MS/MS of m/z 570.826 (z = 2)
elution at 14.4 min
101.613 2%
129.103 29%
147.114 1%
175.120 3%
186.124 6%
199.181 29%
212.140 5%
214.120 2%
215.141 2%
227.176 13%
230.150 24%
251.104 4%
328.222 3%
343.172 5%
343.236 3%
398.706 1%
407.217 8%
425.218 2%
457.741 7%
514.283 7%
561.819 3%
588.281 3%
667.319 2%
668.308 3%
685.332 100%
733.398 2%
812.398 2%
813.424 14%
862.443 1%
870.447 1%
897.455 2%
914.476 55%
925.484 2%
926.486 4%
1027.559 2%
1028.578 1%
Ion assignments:
175.120 y_1 +R
425.218 y_3 +SY
588.281 y_4 +Y
685.332 y_5 +P
343.172 y_5++
813.424 y_6 +K
407.217 y_6++
914.476 y_7 +T
457.741 y_7++
1027.559 y_8 +I
514.283 y_8++
227.176 b_2 +LI
328.222 b_3 +T
667.319 y_5-H2O
668.308 y_5-NH3
398.706 y_6-NH3++
897.455 y_7-NH3
199.181 a_2
561.819 p-H2O++
212.140 int TK-H2O
215.141 int IT
230.150 int TK
251.104 int YS
343.236 int ITK
ID: LITKPYSYR
Chance of being right: 99%
Other candidates: none found
Share of listed intensity explained: 85%
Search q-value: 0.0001
Source protein: Phosphoribosylformylglycinamidine synthase subunit PurL (purL, Q6M0T9)
Protein positions: 616-624
Measured neutral mass: 1139.637 Da

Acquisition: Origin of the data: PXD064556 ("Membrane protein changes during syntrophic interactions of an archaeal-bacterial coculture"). Species in the dataset: Nitratidesulfovibrio vulgaris str. Hildenborough and Methanococcus maripaludis S2. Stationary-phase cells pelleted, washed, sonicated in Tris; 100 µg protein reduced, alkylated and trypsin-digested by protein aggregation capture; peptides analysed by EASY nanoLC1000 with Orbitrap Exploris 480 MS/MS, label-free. Cleaved with trypsin. The instrument was Orbitrap Exploris 480, and the fragmentation method was HCD.